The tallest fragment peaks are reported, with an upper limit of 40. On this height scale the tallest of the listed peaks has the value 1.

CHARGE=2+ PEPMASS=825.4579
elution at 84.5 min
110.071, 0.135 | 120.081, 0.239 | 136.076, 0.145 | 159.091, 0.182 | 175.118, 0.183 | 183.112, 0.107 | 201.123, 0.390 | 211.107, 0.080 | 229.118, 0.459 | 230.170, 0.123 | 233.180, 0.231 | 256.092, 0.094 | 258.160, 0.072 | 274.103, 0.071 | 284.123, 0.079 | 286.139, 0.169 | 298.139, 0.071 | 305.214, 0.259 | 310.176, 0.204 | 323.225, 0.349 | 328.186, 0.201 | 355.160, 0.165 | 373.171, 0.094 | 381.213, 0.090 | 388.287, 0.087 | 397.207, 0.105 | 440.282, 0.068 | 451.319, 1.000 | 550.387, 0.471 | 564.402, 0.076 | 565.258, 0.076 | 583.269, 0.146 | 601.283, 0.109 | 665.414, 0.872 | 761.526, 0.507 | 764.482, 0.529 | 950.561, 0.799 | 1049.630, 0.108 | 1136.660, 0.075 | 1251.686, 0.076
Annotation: 451.32 = y(1) +K[TMTpro]; 550.39 = y(2) +V; 665.41 = y(3) +D; 764.48 = y(4) +V; 950.56 = y(5) +W; 1049.63 = y(6) +V; 1136.66 = y(7) +S; 1251.69 = y(8) +D; 229.12 = b(2) +EV; 328.19 = b(3) +V; 601.28 = b(6) +ADS; 211.11 = b(2)-H2O; 310.18 = b(3)-H2O; 381.21 = b(4)-H2O; 583.27 = b(6)-H2O; 201.12 = a(2); 256.09 = ADS-H2O internal; 274.10 = ADS internal; 286.14 = VAD internal; 373.17 = VADS internal; 159.09 = immonium W; 305.21 = cleaved tag
Top candidate: EVVADSVWVDVK[TMTpro] 99%
Modified residues: a TMTpro tag on K12
Share of listed intensity explained: 70%
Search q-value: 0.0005
Precursor neutral mass: 1648.901 Da
Residues whose order the peaks leave open: E1-V2

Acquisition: The material is from Homo sapiens. The digest was prepared with trypsin. Acquisition: HCD on Orbitrap Exploris 480.